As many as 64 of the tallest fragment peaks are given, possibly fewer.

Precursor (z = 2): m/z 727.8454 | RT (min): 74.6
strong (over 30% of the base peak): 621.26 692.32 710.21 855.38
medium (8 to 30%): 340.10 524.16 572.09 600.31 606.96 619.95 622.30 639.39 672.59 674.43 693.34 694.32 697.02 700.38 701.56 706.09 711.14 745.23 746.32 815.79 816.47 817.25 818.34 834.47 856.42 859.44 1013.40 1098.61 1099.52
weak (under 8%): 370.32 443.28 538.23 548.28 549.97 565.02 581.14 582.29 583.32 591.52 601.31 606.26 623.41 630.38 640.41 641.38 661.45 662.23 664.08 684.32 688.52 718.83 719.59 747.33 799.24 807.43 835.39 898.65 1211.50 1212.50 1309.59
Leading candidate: ENLN[Deamidated]QYAPDYVK - moderate, 75%; or ENLNQ[Deamidated]YAPDYVK - very weak, 20%
Same sequence; the site is what is uncertain.
Measured neutral mass: 1453.676 Da
Matched peaks for the first candidate:
- 524.16: y4
- 621.26: y5
- 692.32: y6
- 855.38: y7
- 1098.61: y9
- 549.97: y9²⁺
- 1211.50: y10
- 606.26: y10²⁺
- 600.31: b5
- 834.47: b7
- 674.43: y6-H2O
- 340.10: b3-NH3
- 582.29: b5-H2O
- 583.32: b5-NH3
- 745.23: b6-H2O
- 816.47: b7-H2O
- 817.25: b7-NH3
- 718.83: parent-H2O²⁺
- 622.30: y5 M+1
- 693.34: y6 M+1
- 818.34: b7-NH3 M+1
- 835.39: b7 M+1
- 856.42: y7 M+1
- 1099.52: y9 M+1

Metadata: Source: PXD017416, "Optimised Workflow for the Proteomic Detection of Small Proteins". The sample: organism: Bacillus subtilis; strain: 168 trp+; material: cells; extract: Arg-C digest; method: LTQ Orbitrap Elite, CID. Fragmentation mode: CID. The fragment scans are low resolution (about ±0.5 m/z).